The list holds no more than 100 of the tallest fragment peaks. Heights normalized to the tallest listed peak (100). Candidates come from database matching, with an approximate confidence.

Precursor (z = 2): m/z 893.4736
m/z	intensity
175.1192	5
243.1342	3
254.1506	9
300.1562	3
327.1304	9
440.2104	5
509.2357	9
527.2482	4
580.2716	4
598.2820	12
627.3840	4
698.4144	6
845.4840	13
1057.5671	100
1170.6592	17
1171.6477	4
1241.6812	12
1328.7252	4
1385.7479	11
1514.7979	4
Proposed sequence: ASIEGSALPDFAPLLER, firm
Modifications: none | Formula: C80H128N20O26 | Monoisotopic mass: 1784.9309 Da | Explained intensity: 89% | Backbone bonds with an ion: 10 of 16 | Source protein: M61 glycyl aminopeptidase (CCNA_02622, A0A0H3CCL1) | Protein positions: 470-486 | Order taken from the database: A1-I3, P9-D10, P13-E16
Matched peaks:
175.1192: y1
243.1342: internal IE
254.1506: b3-H2O
300.1562: internal IEG
440.2104: b5-H2O
527.2482: b6-H2O
598.2820: b7-H2O
627.3840: y5
698.4144: y6
845.4840: y7
1057.5671: y9
1170.6592: y10
1241.6812: y11
1328.7252: y12
1385.7479: y13
1514.7979: y14

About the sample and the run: The sample analysed here came from Caulobacter vibrioides. Sample conditions: strain: NA1000 derivative; material: cells; extract: anti-FLAG co-immunoprecipitation after formaldehyde crosslinking. For digestion, trypsin was used. Instrument: Q Exactive Plus; fragmentation: HCD.